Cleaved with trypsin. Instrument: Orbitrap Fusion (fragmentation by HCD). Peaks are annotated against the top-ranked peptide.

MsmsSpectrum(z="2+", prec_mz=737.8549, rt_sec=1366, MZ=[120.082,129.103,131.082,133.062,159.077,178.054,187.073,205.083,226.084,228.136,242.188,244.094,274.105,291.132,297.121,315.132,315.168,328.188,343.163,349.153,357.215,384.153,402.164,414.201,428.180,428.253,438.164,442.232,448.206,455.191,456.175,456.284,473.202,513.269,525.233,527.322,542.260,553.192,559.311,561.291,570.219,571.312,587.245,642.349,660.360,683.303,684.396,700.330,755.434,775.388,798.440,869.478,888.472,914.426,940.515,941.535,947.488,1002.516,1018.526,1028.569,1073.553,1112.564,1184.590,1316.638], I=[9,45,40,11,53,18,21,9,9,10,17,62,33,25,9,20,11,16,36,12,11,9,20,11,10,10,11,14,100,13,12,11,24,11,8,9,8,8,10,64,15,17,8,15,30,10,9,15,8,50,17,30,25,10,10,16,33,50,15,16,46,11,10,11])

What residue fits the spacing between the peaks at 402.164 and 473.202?
The observed gap, 71.038, agrees with the residue mass of alanine (A), 71.037.

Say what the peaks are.
a2 131.082, b2 159.077, y2-H2O 187.073, y2 205.083, int(NL) 228.136, int(LK) 242.188, int(DQ) 244.094, b3 274.105, int(ADQ) 315.132, int(KDA) 315.168, int(LDV) 328.188, int(NLD) 343.163, int(LKD) 357.215, b4-H2O 384.153, b4 402.164, int(ANLD) 414.201, int(LKDA) 428.253, int(NLDV) 442.232, y4 448.206, b5-H2O 455.191, b5-NH3 456.175, int(DVLK) 456.284, b5 473.202, y5 561.291, b6-NH3 570.219, b6 587.245, y6-H2O 642.349, y6 660.360, b7-NH3 683.303, b7 700.330, y7 775.388, y8 888.472, b9 914.426, y9 1002.516, y10 1073.553, y11-NH3 1184.590, y12 1316.638

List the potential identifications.
- SADQANLDVLKDAD	very strong, 99%